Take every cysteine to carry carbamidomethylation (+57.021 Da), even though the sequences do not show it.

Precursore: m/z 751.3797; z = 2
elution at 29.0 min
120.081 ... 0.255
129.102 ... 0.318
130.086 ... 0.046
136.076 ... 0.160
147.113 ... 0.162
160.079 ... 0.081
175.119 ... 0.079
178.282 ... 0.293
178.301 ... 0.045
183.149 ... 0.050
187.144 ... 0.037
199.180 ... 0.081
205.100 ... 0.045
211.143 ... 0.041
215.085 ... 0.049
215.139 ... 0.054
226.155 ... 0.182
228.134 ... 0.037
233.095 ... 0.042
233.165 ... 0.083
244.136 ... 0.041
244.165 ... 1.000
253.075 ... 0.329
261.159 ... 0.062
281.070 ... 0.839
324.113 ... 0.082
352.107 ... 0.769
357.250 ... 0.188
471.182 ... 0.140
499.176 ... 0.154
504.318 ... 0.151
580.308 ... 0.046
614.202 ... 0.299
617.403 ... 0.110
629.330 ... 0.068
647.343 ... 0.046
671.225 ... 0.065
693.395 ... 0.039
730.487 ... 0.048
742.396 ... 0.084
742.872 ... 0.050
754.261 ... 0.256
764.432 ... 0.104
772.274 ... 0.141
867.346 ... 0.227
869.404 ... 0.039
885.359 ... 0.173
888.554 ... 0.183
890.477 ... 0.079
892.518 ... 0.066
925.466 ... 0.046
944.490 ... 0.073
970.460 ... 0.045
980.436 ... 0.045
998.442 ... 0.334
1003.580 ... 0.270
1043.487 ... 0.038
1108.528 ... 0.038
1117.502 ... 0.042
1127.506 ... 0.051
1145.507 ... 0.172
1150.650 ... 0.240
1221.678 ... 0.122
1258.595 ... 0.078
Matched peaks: {"y1": 147.113, "y2": 244.165, "b10": 1043.487, "b12": 1258.595, "y1-H2O": 129.102, "y1-NH3": 130.086, "y2-H2O": 226.155, "prec-NH3^2+": 742.872}
Proposed peptides: {"KATDTDPSQVSQPK": "60%"}

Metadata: The material is from Mus musculus. Experimental condition: material: chromatoid body from testis; genotype: Smg6 germ-cell conditional knockout (Ngn3-Cre); extract: DDX4 immunoprecipitation (chromatoid body isolation). Proteins were proteolysed with trypsin. The instrument was LTQ Orbitrap Elite, and the fragmentation method was HCD.